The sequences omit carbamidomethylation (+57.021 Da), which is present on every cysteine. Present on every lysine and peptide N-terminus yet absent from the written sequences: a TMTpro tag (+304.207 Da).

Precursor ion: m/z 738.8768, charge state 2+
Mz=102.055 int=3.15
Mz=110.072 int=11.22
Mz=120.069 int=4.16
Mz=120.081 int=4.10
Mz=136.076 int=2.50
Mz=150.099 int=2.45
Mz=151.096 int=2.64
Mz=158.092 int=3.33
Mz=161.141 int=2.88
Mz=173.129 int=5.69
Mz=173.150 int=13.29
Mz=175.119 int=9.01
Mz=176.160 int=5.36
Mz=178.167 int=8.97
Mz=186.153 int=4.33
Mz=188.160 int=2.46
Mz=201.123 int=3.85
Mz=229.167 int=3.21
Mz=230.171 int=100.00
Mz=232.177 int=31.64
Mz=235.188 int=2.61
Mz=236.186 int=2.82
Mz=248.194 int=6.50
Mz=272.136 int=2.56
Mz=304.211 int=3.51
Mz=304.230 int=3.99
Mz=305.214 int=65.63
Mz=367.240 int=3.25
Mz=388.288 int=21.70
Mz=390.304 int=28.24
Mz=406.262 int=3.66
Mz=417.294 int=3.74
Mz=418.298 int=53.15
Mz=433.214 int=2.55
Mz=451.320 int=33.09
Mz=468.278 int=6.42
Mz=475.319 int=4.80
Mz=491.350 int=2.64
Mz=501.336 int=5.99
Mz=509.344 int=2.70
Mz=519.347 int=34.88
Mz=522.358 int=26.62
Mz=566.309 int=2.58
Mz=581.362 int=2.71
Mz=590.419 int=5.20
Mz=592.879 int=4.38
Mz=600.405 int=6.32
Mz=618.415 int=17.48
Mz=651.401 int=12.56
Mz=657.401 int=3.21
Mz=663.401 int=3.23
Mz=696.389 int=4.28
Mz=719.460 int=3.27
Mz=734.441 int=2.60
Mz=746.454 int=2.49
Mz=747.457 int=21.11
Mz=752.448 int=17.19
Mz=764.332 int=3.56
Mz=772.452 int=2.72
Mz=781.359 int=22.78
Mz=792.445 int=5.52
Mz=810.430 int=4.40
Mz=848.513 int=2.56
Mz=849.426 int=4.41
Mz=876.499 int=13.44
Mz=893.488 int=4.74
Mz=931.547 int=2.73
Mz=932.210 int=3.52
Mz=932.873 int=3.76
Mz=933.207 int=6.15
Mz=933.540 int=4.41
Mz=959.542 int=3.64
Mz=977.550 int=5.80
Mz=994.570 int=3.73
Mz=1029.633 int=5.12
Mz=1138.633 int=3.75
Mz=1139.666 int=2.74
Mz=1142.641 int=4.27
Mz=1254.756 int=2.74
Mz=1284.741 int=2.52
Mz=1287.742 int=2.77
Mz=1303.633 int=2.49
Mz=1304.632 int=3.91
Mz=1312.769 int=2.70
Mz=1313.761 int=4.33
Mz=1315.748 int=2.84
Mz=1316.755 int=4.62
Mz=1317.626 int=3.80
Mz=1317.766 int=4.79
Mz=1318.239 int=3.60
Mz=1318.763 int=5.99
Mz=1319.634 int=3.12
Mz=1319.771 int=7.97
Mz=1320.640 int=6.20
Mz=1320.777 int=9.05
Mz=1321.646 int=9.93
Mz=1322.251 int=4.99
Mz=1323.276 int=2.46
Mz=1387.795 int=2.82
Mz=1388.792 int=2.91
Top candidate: YIDNFSSGNR - highly likely, 90%
Mods: only the fixed ones
Calculated mass: 1475.7329 Da
Cleavages seen: 6 of 9
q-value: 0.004
Precursor neutral mass: 1475.739 Da
Assigned peaks: whole tag 305.21; y7 781.36; y1 175.12; b1 468.28; b4 810.43; b3 696.39; imm F 120.08; y7-NH3 764.33; y1-NH3 158.09; b2 581.36; y2-NH3 272.14; y4 433.21; imm Y 136.08

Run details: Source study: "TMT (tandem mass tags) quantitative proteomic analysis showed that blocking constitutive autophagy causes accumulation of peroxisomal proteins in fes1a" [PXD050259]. The sample derives from Arabidopsis thaliana. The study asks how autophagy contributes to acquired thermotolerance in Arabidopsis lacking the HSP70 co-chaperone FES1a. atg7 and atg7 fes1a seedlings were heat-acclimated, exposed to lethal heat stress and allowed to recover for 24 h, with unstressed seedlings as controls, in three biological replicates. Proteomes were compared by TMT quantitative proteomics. Experimental condition: material: seedlings; medium: MS solid medium. Cleavage enzyme: trypsin. MS2 spectra: HCD, acquired on Q Exactive HF.